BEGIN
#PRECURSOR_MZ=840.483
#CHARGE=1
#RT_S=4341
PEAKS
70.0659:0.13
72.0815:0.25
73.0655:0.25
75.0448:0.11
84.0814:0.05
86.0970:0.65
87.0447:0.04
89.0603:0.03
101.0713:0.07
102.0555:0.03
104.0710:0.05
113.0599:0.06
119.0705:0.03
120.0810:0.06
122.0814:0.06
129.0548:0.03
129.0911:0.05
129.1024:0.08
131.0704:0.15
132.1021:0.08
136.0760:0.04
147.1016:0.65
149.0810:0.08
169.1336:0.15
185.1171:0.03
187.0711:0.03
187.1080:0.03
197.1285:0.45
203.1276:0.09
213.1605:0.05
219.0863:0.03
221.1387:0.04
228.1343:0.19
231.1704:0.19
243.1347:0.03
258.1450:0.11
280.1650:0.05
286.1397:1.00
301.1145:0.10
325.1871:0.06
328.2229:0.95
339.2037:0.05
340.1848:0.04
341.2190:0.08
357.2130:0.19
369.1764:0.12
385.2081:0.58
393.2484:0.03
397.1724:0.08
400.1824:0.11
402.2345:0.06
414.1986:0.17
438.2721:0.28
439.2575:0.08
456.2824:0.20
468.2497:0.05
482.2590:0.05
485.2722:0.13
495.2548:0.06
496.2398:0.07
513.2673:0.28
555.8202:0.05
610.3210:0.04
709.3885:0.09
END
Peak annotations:
70.0659 P immonium
72.0815 V immonium
86.0970 L/I immonium
101.0713 Q immonium
132.1021 y1
169.1336 internal PV-CO
197.1285 internal PV
213.1605 y2-H2O
228.1343 internal VQ
231.1704 y2
258.1450 a3
286.1397 b3
325.1871 internal VQP
328.2229 y3
341.2190 internal IVQ
357.2130 a4
385.2081 b4
438.2721 y4-H2O
439.2575 y4-NH3
456.2824 y4
485.2722 a5
495.2548 b5-H2O
496.2398 b5-NH3
513.2673 b5
610.3210 b6
709.3885 b7
Top candidate: GDIVQPVL (confident)
Modified residues: none; Calculated monoisotopic mass: 839.4753 Da; Share of listed intensity explained: 68%; Backbone bonds with an ion: 5 of 7; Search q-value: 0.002; Order taken from the database: G1-I3

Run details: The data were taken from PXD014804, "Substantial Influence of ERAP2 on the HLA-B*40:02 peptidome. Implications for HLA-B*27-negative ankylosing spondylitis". Sample organism: Homo sapiens. Experimental condition: strain: HMy2.C1R transfected with HLA-B*40:02; material: B lymphoblastoid cells; extract: HLA class I-bound peptides (W6/32 immunoaffinity, acid elution). There was no protease digestion in this experiment. Setup: Q Exactive, HCD.